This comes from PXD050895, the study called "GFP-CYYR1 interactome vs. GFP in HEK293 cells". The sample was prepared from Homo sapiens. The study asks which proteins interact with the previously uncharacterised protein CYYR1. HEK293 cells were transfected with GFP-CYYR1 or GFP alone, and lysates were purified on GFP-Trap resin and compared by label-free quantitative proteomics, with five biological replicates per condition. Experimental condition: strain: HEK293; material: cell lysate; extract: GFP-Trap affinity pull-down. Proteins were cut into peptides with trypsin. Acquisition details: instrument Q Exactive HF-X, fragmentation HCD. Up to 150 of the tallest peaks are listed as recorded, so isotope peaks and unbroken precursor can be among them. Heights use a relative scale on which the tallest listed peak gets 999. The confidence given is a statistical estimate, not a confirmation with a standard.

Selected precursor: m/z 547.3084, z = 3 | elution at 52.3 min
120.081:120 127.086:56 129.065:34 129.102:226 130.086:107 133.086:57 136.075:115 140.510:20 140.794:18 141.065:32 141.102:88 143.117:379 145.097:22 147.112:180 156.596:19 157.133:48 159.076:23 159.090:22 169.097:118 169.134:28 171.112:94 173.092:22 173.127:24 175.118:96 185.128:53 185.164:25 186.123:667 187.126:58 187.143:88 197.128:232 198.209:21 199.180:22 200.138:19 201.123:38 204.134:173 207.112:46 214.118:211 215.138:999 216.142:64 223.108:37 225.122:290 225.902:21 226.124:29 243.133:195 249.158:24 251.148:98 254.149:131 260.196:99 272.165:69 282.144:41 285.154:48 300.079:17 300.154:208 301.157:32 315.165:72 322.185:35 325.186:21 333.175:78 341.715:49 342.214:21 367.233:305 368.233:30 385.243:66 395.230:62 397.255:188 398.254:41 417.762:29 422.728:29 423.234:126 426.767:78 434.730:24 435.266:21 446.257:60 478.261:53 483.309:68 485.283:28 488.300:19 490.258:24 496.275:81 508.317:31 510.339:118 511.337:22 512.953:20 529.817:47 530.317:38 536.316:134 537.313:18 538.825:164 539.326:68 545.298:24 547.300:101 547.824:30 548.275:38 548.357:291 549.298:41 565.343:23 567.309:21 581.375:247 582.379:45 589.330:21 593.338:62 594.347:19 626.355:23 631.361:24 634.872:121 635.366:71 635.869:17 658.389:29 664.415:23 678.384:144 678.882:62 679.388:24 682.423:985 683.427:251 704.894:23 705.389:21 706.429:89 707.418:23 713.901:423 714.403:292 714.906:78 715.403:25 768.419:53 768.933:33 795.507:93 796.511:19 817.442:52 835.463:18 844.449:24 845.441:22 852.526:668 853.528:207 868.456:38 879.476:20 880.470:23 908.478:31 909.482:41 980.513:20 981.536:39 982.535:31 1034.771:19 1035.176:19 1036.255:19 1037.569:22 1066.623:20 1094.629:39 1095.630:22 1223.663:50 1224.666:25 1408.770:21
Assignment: NVASPSRIQQIIEGK [very strong]
PTMs: none
Formula: C70H122N22O23
Calculated monoisotopic mass: 1638.9053 Da
Matched intensity: 23%
Bond coverage: 7 of 14
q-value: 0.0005
Protein's organism: Homo sapiens
Precursor neutral mass: 1638.903 Da
Ions assigned:
- y1, 147.112
- y2, 204.134
- y3, 333.175
- y4, 446.257
- y11(2+), 634.872
- y12(2+), 678.384
- y13(2+), 713.901
- b2, 214.118
- b3, 285.154
- y1-H2O, 129.102
- y1-NH3, 130.086
- y3-H2O, 315.165
- y11-NH3(2+), 626.355
- y13-H2O(2+), 704.894
- a2, 186.123
- int(SRIQ), 485.283
- a2 iso1, 187.126
- y12(2+) iso1, 678.882
- y12(2+) iso2, 679.388
- y13(2+) iso1, 714.403
- y13(2+) iso2, 714.906
- y13(2+) iso3, 715.403
Further peaks fit a co-eluting peptide: ELGITALHIK (2+, m/z 547.83): b2 243.133, y2 260.196, b3 300.154, y3 397.255, y4 510.339, y5 581.375, y6 682.423, y7 795.507, b8 835.463, y8 852.526